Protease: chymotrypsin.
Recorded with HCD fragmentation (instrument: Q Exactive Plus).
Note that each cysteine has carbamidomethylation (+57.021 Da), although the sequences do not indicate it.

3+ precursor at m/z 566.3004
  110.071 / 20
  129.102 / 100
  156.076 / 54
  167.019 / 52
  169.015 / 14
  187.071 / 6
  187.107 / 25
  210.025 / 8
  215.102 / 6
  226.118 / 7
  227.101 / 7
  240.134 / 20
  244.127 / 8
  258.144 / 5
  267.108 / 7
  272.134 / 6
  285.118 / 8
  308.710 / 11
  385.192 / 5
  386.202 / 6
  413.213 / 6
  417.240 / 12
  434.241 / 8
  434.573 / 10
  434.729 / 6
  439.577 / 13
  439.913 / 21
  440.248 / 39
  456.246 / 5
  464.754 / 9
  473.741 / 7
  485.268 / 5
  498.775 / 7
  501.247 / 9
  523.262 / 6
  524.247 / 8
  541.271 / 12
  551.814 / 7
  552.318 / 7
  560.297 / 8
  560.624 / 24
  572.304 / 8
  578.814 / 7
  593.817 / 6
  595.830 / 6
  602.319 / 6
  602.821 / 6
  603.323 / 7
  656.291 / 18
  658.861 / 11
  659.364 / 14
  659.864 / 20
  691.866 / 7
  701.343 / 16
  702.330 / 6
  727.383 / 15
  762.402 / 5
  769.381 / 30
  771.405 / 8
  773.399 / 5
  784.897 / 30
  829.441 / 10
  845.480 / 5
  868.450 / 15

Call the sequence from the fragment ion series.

A neutral mass of 1695.879 Da follows from the precursor at m/z 566.3004 with charge 3+.

Here is the y series, read from the C-terminus and starting from water plus a proton (19.018):
y1 156.076: +137.058 = H
y2 285.118: +129.042 = E
y3 413.213: +128.095 = K
y4 541.271: +128.058 = Q
y5 656.291: +115.020 = D
y6 769.381: +113.090 = L/I
y7 868.450: +99.069 = V
Last y -> MH+ (whole peptide): 828.44 = a gap of unknown composition

b series, N-terminal residue first, counted from a proton (1.007):
b2 244.127: +243.120 = a gap consistent with D + K, or G + W, or R + S
b4 386.202: +142.075 = perhaps A + A
b6 572.304: +186.102 = a gap consistent with S + V
b7 701.343: +129.039 = E
b8 829.441: +128.098 = K

From these steps alone: <243.120><142.075><186.102>EKVLDQKEH. L stands for leucine or isoleucine, which have the same mass.

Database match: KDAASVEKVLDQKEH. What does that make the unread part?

- KD: calculated 243.122, observed 243.120
- AA: calculated 142.074, observed 142.075
- SV: calculated 186.100, observed 186.102
Total: 1695.879 Da calculated, 1695.879 Da from the precursor.

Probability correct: 99%
Peak identities:
  156.076 y1
  285.118 y2
  413.213 y3
  541.271 y4
  656.291 y5
  769.381 y6
  385.192 y6^2
  868.450 y7
  434.729 y7^2
  498.775 y8^2
  691.866 y12^2
  727.383 y13^2
  784.897 y14^2
  244.127 b2
  386.202 b4
  572.304 b6
  701.343 b7
  829.441 b8
  464.754 b9^2
  578.814 b11^2
  771.405 b14^2
  267.108 y2-H2O
  523.262 y4-H2O
  524.247 y4-NH3
  226.118 b2-H2O
  227.101 b2-NH3
  456.246 b9-NH3^2
  762.402 b14-H2O^2
  560.297 parent-H2O^3
  560.624 parent-NH3^3
  187.071 internal DA
  187.107 internal SV
  240.134 internal EK-H2O
  258.144 internal EK
  485.268 internal LDQK
  110.071 immonium H